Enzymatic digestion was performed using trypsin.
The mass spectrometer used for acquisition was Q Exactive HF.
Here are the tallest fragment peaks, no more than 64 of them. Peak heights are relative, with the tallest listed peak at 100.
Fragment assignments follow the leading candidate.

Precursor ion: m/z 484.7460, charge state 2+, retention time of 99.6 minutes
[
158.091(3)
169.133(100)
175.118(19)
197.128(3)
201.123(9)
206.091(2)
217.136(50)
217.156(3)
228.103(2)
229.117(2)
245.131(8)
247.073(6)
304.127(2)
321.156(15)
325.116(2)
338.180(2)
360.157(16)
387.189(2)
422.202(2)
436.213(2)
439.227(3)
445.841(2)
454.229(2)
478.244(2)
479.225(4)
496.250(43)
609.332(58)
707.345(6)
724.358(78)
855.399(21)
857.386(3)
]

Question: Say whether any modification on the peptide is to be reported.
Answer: Modifications to report: none.

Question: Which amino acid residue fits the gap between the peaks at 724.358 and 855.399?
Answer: Measured gap 131.041 versus residue mass 131.040: a match to methionine (M).

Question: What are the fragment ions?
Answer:
m/z 175.118: y1
m/z 338.180: y2
m/z 439.227: y3
m/z 496.250: y4
m/z 609.332: y5
m/z 724.358: y6
m/z 855.399: y7
m/z 245.131: b2
m/z 360.157: b3
m/z 158.091: y1-17
m/z 321.156: y2-17
m/z 422.202: y3-17
m/z 478.244: y4-18
m/z 479.225: y4-17
m/z 217.136: a2
m/z 201.123: int DI-28
m/z 229.117: int DI
m/z 247.073: int MD
m/z 387.189: int DIGT

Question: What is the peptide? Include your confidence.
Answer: LMDIGTYR
P(correct): 99%

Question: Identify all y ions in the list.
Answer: y1, y2, y3, y4, y5, y6 and y7.